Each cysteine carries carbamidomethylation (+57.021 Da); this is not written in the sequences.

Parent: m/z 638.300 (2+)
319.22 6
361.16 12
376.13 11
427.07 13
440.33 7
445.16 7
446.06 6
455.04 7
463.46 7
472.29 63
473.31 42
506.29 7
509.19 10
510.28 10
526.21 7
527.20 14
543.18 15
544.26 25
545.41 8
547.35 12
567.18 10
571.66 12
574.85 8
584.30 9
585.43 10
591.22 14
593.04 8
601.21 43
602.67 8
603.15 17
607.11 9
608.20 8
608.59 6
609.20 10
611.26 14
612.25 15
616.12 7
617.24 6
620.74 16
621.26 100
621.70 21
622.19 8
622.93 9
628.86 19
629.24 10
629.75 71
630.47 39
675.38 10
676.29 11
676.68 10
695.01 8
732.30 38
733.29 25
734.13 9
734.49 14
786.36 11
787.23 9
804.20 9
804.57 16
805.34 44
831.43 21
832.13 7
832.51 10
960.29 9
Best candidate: GGTTQVMEPNNK (90%)
Formula: C51H86N16O20S
Share of listed intensity explained: 24%
Bonds covered: 4 of 11
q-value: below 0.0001
From protein: cGMP-dependent protein kinase (AB1Y20_001430, A0AB34KDC2)
Protein positions: 428-439
Fragment annotation:
319.22 6 none
361.16 12 none
376.13 11 none
427.07 13 none
440.33 7 none
445.16 7 b5
446.06 6 none
455.04 7 none
463.46 7 none
472.29 63 y4
473.31 42 none
506.29 7 none
509.19 10 none
510.28 10 none
526.21 7 b6-18
527.20 14 none
543.18 15 none
544.26 25 b6
545.41 8 b6 13C
547.35 12 none
567.18 10 none
571.66 12 none
574.85 8 none
584.30 9 y5-17
585.43 10 none
591.22 14 none
593.04 8 none
601.21 43 y5
602.67 8 none
603.15 17 none
607.11 9 none
608.20 8 none
608.59 6 none
609.20 10 none
611.26 14 none
612.25 15 none
616.12 7 none
617.24 6 none
620.74 16 none
621.26 100 none
621.70 21 none
622.19 8 none
622.93 9 none
628.86 19 none
629.24 10 parent-18(2+)
629.75 71 none
630.47 39 none
675.38 10 b7
676.29 11 none
676.68 10 none
695.01 8 none
732.30 38 y6
733.29 25 none
734.13 9 none
734.49 14 none
786.36 11 b8-18
787.23 9 none
804.20 9 none
804.57 16 none
805.34 44 none
831.43 21 y7
832.13 7 none
832.51 10 none
960.29 9 none

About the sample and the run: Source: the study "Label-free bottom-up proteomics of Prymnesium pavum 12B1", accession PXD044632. Sample species: Prymnesium parvum. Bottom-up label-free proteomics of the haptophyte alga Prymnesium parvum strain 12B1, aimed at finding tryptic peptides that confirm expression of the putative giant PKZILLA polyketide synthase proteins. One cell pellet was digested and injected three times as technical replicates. Sample details: strain: 12B1; material: lyophilized cell pellet; extract: tryptic peptides (urea/SDS lysate). Peptides were produced with trypsin as the protease. Precursors were fragmented using CID; instrument: Orbitrap Fusion. Fragment m/z values are accurate only to about 0.5.